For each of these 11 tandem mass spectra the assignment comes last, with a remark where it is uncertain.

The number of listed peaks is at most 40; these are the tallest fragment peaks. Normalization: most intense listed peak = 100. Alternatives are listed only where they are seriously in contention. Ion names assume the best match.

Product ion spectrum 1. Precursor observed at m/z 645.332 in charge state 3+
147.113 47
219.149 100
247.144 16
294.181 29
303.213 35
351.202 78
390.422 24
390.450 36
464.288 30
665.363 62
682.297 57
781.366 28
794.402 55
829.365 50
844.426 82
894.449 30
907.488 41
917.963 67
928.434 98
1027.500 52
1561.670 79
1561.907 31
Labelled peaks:
a2	219.149
b7	928.434
y14 2+	844.426
y3	351.202
y15 2+	917.963
y6	665.363
y7	794.402
b8	1027.500
y1	147.113
y8	907.488
y4	464.288
b15 2+	894.449
y2	294.181
b2	247.144
Rank 1: VFMQH[Carbamidomethyl]IDVLENSLGFK
Estimated confidence: 40%
Runners-up: VFMQHID[Carbamidomethyl]VLENSLGFK (prob. 20%); VFM[Carbamidomethyl]QHIDVLENSLGFK (prob. 15%)

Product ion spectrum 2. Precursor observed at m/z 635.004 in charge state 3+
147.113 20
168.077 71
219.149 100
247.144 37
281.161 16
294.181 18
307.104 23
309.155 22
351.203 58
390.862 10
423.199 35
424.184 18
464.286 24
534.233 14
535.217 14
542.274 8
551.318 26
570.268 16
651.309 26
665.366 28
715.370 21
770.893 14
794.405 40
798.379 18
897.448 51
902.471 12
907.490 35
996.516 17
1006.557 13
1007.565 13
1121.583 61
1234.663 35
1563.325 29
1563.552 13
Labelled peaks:
a2	219.149
y10	1121.583
y3	351.203
b7	897.448
y7	794.405
b2	247.144
internal VEH[Carbamidomethyl]	423.199
y11	1234.663
y8	907.490
y6	665.366
y5	551.318
y4	464.286
y1	147.113
y2	294.181
b8	996.516
internal FVEH[Carbamidomethyl]	570.268
y13-NH3 2+	770.893
y9	1006.557
y9 isotope	1007.565
y15 2+	902.471
Rank 1: VFVEH[Carbamidomethyl]IDVLENSLGFK
Estimated confidence: 60%
Runners-up: VFVE[Carbamidomethyl]HIDVLENSLGFK (prob. 15%)

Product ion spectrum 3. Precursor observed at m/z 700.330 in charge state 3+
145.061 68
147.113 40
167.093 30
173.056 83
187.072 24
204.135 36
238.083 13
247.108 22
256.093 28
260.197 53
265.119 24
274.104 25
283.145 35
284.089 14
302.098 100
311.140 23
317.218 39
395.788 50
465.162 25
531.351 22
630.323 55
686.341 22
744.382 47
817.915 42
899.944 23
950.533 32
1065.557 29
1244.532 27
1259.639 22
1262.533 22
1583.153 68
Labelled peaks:
b3	302.098
b2	173.056
a2	145.061
y11 2+	630.323
y2	260.197
y13 2+	744.382
y14 2+	817.915
y1	147.113
internal YF-CO	283.145
y9	950.533
y10	1065.557
a3	274.104
b4	465.162
internal GE	187.072
internal YF	311.140
y11	1259.639
b3-H2O	284.089
Rank 1: DGEYFVEH[Carbamidomethyl]DGGNTFTILK
Estimated confidence: 70%

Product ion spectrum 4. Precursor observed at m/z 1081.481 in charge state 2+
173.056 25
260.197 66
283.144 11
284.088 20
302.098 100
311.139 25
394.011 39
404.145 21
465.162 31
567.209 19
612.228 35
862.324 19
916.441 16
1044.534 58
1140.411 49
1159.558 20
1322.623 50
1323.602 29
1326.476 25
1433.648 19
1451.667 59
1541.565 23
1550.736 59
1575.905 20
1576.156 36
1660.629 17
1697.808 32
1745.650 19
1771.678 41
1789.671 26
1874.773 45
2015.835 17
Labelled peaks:
b3	302.098
y2	260.197
y12	1451.667
y13	1550.736
y11	1322.623
b9	1140.411
b15-H2O	1771.678
b5	612.228
y14	1697.808
b4	465.162
b15	1789.671
b2	173.056
b11	1326.476
internal YF	311.139
b13	1541.565
b3-H2O	284.088
y10	1159.558
y12-H2O	1433.648
b17	2015.835
internal YF-CO	283.144
Rank 1: DGEYFVEYDGENTFTILK with a sodium ion in place of a proton (+21.982 Da); the site is not settled
Estimated confidence: 90%

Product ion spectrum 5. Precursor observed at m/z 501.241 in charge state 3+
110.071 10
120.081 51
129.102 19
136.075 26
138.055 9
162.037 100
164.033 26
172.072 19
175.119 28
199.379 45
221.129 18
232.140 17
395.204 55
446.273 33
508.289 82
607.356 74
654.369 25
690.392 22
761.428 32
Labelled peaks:
y4	508.289
y5	607.356
y3	395.204
immonium F	120.081
y7-CH4SO	761.428
y1	175.119
immonium Y	136.075
y6-CH4SO	690.392
b2	172.072
y2	232.140
Rank 1: NGETFQAM[Oxidation]VLYGR
Estimated confidence: 99%

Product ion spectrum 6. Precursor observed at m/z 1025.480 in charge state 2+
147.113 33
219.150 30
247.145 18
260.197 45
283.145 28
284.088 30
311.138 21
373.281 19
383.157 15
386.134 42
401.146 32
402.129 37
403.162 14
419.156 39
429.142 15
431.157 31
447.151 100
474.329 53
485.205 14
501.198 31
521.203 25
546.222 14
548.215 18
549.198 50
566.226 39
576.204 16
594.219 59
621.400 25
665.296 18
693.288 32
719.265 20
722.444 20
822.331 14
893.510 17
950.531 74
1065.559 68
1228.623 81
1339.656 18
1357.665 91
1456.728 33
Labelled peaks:
b4	447.151
y12	1357.665
y11	1228.623
y9	950.531
y10	1065.559
b5	594.219
y4	474.329
y2	260.197
a5	566.226
a4	419.156
y13	1456.728
y1	147.113
b6	693.288
internal FV-CO	219.150
b3	284.088
internal YF-CO	283.145
y5	621.400
internal YF	311.138
y6	722.444
y3	373.281
y12-H2O	1339.656
a6	665.296
internal FV	247.145
y8	893.510
b5-H2O	576.204
b4-H2O	429.142
b7	822.331
Rank 1: D[Dehydrated]GEYFVEYDGGNTFTILK
Estimated confidence: 65%
Runners-up: DGE[Dehydrated]YFVEYDGGNTFTILK (prob. 20%)

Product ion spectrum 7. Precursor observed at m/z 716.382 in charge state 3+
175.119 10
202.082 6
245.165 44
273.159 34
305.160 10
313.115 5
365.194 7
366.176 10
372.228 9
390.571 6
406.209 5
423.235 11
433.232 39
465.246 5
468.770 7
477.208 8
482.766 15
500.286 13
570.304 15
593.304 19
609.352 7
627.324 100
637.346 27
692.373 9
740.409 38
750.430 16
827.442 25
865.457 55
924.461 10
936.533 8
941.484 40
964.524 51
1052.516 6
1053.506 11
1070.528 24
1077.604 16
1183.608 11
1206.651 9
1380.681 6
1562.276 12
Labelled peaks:
y5	627.324
b7	865.457
b8	964.524
a2	245.165
y8	941.484
b7 2+	433.232
y6	740.409
b2	273.159
b5	637.346
y7	827.442
y9	1070.528
b9	1077.604
b6	750.430
b8 2+	482.766
y4	570.304
b4	500.286
y9-NH3	1053.506
y10	1183.608
y3	423.235
y8-NH3	924.461
internal HID	366.176
y1	175.119
y2-NH3	305.160
b10	1206.651
b3	372.228
a8	936.533
internal VQH	365.194
a5	609.352
internal NS	202.082
y9-H2O	1052.516
y12-NH3	1380.681
internal HIDV	465.246
y3-NH3	406.209
Rank 1: [Delta:H(2)C(2)]-VFVQHIDVLENSLGFTFR
Estimated confidence: 90%

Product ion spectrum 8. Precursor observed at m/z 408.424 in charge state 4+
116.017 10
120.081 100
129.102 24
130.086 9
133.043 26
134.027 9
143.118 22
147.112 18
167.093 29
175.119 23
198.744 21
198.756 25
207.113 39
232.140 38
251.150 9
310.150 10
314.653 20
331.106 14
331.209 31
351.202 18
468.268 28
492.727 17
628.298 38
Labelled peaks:
immonium F	120.081
y5	628.298
y2	232.140
y3	331.209
y4	468.268
a1	133.043
y1	175.119
y5 2+	314.653
b3-H2O	331.106
Rank 1: C[Carbamidomethyl]TSFDSTGFC[Carbamidomethyl]HVGR
Estimated confidence: 90%

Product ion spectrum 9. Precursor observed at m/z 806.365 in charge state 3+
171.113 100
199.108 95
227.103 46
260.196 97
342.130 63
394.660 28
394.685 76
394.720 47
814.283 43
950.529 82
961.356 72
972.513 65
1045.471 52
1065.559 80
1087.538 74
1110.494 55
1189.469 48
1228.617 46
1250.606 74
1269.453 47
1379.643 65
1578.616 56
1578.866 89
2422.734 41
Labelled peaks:
a2	171.113
y2	260.196
b2	199.108
y9	950.529
y10	1065.559
b8	961.356
y18 2+	1045.471
b10	1189.469
internal PE	227.103
y11	1228.617
b7	814.283
Rank 1: TPEDGEYFVEYDGGNTFTILK with a sodium ion in place of a proton (+21.982 Da); the site is not settled
Estimated confidence: 40%

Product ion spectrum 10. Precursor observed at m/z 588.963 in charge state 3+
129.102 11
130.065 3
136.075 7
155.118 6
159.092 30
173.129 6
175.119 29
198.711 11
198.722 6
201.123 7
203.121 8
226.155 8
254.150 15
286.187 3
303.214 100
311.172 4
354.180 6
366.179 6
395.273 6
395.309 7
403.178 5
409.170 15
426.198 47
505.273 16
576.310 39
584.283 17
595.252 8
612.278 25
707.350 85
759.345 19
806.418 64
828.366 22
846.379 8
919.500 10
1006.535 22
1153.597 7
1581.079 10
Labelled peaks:
y2	303.214
y6	707.350
y7	806.418
b4	426.198
y5	576.310
immonium W	159.092
y1	175.119
b5	612.278
b7-H2O	828.366
y9	1006.535
b6	759.345
a5	584.283
y4	505.273
b4-NH3	409.170
b2	254.150
y8	919.500
b7	846.379
b5-NH3	595.252
a2	226.155
internal SI	201.123
y10	1153.597
y6 2+	354.180
internal SI-CO	173.129
b3	311.172
y2-NH3	286.187
Rank 1: [Delta:H(2)C(2)]-LNGDWFSIVMASDKR
Estimated confidence: 90%

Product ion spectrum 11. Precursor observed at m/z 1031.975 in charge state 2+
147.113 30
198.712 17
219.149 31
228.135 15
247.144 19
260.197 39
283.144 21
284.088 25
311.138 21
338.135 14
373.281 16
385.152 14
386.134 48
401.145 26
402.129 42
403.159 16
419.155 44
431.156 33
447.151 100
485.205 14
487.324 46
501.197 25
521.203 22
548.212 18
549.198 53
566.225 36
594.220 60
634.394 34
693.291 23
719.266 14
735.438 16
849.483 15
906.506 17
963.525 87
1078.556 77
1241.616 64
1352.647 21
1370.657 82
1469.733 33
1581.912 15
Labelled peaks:
b4	447.151
y9	963.525
y12	1370.657
y10	1078.556
y11	1241.616
b5	594.220
y4	487.324
a4	419.155
y2	260.197
a5	566.225
y5	634.394
y13	1469.733
internal FV-CO	219.149
y1	147.113
b3	284.088
b6	693.291
internal YF	311.138
internal YF-CO	283.144
y12-H2O	1352.647
internal FV	247.144
y8	906.506
y6	735.438
y3	373.281
y7	849.483
internal NI	228.135
Rank 1: D[Dehydrated]GEYFVEYDGGNTFNILK
Estimated confidence: 65%
Runners-up: DGE[Dehydrated]YFVEYDGGNTFNILK (prob. 20%)

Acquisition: Taxonomy: Rattus norvegicus. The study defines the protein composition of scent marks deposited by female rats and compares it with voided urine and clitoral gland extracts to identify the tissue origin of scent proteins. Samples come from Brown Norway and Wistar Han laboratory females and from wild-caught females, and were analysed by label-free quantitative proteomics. Protein cleavage by trypsin.